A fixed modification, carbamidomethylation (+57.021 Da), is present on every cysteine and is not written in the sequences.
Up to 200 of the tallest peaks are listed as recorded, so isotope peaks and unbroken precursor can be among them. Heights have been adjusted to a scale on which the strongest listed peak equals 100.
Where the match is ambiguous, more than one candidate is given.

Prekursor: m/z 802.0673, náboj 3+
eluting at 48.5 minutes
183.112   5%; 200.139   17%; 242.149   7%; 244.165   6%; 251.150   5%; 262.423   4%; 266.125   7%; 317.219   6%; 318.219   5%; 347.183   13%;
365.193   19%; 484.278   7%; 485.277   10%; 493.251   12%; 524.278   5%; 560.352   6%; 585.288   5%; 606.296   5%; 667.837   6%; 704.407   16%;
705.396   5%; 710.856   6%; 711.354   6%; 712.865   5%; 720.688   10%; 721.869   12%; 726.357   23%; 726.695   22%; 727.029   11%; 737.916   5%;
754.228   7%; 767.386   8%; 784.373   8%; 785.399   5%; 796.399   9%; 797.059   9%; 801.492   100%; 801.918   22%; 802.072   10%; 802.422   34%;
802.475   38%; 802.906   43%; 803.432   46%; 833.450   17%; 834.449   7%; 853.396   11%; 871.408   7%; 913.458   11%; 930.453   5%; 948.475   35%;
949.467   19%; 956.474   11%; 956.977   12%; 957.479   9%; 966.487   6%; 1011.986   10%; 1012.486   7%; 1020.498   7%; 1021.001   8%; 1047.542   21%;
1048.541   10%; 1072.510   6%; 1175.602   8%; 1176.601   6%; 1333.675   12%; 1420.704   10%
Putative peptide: NLHQSGFSLSGTQVDEGVRSASK
Confidence: 0.99
Competing matches: none
Modified residues: none | Theoretical neutral mass: 2403.1779 Da | Error: +0.9 ppm | Bond coverage: 12 of 22 | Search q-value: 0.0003 | Source protein: Dihydropyrimidinase-related protein 3 (Dpysl3, Q62188) | Residues: 532-554 | Organism: Mus musculus | Precursor neutral mass: 2403.180 Da
Interpreted peaks:
| m/z | ion |
|---|---|
| 948.475 | y9 |
| 726.357 | y21+++ |
| 726.695 | y21+++ M+1 |
| 1047.542 | y10 |
| 365.193 | b3 |
| 833.450 | y8 |
| 200.139 | a2 |
| 704.407 | y7 |
| 347.183 | b3-H2O |
| 956.977 | y19++ M+1 |
| 493.251 | b4 |
| 1333.675 | y13 |
| 853.396 | b8-H2O |
| 727.029 | y21+++ M+2 |
| 956.474 | y19++ |
| 1048.541 | y10 M+1 |
| 802.072 | p+++ |
| 1420.704 | y14 |
| 1011.986 | y20-NH3++ |
| 957.479 | y19++ M+2 |
| 796.399 | p-NH3+++ |
| 784.373 | b7 |
| 1021.001 | y20++ M+1 |
| 1175.602 | y11 |
| 1012.486 | y20-NH3++ M+1 |
| 834.449 | y8 M+1 |
| 266.125 | int(HQ) |
| 1020.498 | y20++ |
| 871.408 | b8 |
| 966.487 | b9-H2O |
| 1176.601 | y11 M+1 |
| 710.856 | y14++ |
| 711.354 | y14++ M+1 |
| 251.150 | int(LH) |
| 930.453 | y9-H2O |
| 606.296 | b12-H2O++ |
| 524.278 | y10++ |

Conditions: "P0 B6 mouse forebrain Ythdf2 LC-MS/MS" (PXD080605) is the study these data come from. Sample origin: Mus musculus. Forebrain lysate co-immunoprecipitated with Ythdf2 antibody or IgG on Protein A/G Dynabeads; SDS-PAGE, in-gel reduction, alkylation and trypsin/Lys-C digestion; C18 cleanup; nanoLC (PepMap C18, 50 cm) on a Q Exactive Plus. Sample conditions: strain: C57BL/6; material: forebrain; time: postnatal day 0; genotype: wild type; treatment: Ythdf2 antibody pull-down; extract: co-immunoprecipitation, in-gel digest. Digest: trypsin. Instrument = Q Exactive Plus; fragmentation = HCD.